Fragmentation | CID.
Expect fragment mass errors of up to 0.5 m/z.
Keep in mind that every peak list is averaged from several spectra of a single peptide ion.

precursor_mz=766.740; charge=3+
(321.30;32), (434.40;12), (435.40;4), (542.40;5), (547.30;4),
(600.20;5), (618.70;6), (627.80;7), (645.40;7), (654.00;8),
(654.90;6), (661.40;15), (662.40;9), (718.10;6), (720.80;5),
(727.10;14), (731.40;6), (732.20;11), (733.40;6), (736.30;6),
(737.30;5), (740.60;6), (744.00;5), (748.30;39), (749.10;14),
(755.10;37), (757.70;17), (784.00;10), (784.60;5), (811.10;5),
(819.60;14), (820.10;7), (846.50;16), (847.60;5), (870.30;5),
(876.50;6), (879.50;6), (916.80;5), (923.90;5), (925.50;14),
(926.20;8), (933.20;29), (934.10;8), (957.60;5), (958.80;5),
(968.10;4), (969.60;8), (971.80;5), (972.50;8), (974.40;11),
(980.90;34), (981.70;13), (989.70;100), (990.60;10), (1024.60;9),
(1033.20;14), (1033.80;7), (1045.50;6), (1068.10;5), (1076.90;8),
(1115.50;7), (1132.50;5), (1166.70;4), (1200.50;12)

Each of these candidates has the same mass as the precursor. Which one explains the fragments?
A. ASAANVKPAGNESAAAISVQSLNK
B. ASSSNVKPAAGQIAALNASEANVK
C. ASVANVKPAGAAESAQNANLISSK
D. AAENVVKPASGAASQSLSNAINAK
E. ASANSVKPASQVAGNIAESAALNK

Answer: C
The matched b and y ions number 4 for A, 8 for B, 21 for C, 6 for D and 8 for E.

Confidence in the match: 99%
Peak identities:
y3: 321.30
y4: 434.40
y4 iso1: 435.40
b6: 542.40
y5: 547.30
b15-H2O++: 654.00
y6: 661.40
b16++: 727.10
y7: 732.20
b17++: 784.00
b18++: 819.60
y8: 846.50
y8 iso1: 847.60
b19++: 876.50
b20++: 933.20
y9-NH3: 957.60
y9: 974.40
b21-H2O++ or b21-NH3++: 980.90
b21++: 989.70
b22++: 1033.20
y10: 1045.50
y11: 1132.50
b13: 1166.70